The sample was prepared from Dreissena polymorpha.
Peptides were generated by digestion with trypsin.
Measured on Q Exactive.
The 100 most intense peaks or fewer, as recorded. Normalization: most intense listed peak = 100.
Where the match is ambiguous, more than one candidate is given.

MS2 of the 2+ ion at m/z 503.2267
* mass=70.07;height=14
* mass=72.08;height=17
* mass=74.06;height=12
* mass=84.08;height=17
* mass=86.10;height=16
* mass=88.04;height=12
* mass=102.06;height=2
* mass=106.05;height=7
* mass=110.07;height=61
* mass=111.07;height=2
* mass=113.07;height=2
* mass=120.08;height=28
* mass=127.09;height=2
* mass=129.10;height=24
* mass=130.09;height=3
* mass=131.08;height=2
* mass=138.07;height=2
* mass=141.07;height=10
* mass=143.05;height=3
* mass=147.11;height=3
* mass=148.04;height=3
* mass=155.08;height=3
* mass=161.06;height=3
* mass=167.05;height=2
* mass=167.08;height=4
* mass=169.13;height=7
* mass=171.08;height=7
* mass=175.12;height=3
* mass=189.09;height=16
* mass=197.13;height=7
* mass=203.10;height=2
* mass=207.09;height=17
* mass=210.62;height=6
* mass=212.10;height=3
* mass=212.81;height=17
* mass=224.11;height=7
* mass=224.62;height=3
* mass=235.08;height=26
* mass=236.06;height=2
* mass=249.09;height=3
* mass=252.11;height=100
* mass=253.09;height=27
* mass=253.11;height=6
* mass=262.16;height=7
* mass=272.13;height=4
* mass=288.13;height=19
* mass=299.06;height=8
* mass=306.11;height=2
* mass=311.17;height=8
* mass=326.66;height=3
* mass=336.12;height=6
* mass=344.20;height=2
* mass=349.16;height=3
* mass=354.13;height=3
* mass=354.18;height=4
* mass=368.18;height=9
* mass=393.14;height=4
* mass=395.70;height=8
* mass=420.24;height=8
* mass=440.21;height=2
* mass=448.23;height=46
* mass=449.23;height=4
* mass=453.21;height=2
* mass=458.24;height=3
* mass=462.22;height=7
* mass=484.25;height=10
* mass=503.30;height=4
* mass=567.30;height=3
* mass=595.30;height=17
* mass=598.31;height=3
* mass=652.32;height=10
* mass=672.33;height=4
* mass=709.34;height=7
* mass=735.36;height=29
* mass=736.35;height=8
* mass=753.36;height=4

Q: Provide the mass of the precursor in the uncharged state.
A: (m/z − 1.00728) × 2 = 1004.439 Da.

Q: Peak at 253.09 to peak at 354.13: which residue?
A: For a gap of 101.04, the match is threonine (T), with residue mass 101.05.

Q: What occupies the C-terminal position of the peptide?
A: Serine [S].

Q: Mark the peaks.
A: [(106.05, "y1"), (253.09, "y2"), (354.13, "y3"), (252.11, "b2"), (349.16, "b3"), (448.23, "b4"), (224.62, "b4^2+"), (595.30, "b5"), (652.32, "b6"), (326.66, "b6^2+"), (753.36, "b7"), (88.04, "y1-18"), (189.09, "y2-64"), (336.12, "y3-18"), (393.14, "y4-18"), (235.08, "b2-17"), (735.36, "b7-18"), (368.18, "b7-18^2+"), (224.11, "a2"), (420.24, "a4"), (169.13, "int(PV-28)"), (197.13, "int(PV)"), (212.10, "int(NP)"), (249.09, "int(TM(ox))"), (306.11, "int(GTM(ox))"), (311.17, "int(NPV)"), (344.20, "int(PVF)"), (458.24, "int(NPVF)"), (70.07, "immonium P"), (72.08, "immonium V"), (74.06, "immonium T"), (110.07, "immonium H"), (120.08, "immonium F"), (111.07, "immonium H isotope"), (253.11, "b2 isotope"), (449.23, "b4 isotope"), (736.35, "b7-18 isotope")]

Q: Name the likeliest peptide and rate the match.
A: HNPVFGTM(ox)S
Confidence: 99%